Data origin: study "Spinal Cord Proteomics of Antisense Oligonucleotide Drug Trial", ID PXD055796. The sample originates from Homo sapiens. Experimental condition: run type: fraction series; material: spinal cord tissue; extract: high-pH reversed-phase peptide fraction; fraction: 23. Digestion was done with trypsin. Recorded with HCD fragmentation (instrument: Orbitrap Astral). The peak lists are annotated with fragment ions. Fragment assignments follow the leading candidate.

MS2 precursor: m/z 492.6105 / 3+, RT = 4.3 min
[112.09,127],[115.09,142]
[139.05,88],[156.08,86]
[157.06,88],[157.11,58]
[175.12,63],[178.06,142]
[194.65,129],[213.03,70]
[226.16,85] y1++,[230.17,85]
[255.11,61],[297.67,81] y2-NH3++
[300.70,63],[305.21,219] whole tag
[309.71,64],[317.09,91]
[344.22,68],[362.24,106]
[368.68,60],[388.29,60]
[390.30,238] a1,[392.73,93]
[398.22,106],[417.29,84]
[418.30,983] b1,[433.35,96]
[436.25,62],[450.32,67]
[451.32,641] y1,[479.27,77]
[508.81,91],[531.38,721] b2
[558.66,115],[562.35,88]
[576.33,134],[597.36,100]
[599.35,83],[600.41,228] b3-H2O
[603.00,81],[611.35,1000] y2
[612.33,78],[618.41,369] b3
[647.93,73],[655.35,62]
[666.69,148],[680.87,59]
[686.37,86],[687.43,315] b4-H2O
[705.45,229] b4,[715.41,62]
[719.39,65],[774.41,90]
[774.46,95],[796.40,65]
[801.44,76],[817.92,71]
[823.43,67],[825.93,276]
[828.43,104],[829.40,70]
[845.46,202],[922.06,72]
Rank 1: (tmtpro)-ILSSC(cam)C(cam)K(tmtpro) [98%]
Chemical formula: C50[13C]14H112N12[15N]4O18S2
Monoisotopic mass: 1474.8133 Da
Precursor mass error: -2.5 ppm
Bonds covered: 6 of 6
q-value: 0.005
Protein: Syntaxin-binding protein 2 (STXBP2, Q15833)
Position in protein: 40-46
Measured neutral mass: 1474.810 Da